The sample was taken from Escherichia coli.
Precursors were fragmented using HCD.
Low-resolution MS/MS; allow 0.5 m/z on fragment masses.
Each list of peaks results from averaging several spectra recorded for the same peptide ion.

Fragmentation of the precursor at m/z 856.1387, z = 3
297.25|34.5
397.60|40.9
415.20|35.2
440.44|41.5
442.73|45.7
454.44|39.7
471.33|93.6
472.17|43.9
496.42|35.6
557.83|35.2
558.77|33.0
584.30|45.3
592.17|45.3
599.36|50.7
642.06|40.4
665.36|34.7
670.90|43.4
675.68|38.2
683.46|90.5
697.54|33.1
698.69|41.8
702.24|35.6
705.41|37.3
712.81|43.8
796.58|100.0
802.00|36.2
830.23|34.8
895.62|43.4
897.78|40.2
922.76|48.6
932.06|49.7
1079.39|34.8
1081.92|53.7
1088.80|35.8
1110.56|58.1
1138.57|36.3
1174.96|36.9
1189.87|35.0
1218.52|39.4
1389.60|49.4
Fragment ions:
471.33 y_5
584.30 y_6
683.46 y_7
796.58 y_8
895.62 y_9
697.54 b_14(2+)
Suggested sequence: LLADAPLVEVADGEYDVIVLPGGIK [fairly confident]
Modifications: none
Calculated monoisotopic mass: 2565.3942 Da
Source protein: Protein/nucleic acid deglycase 3 (yajL, Q46948)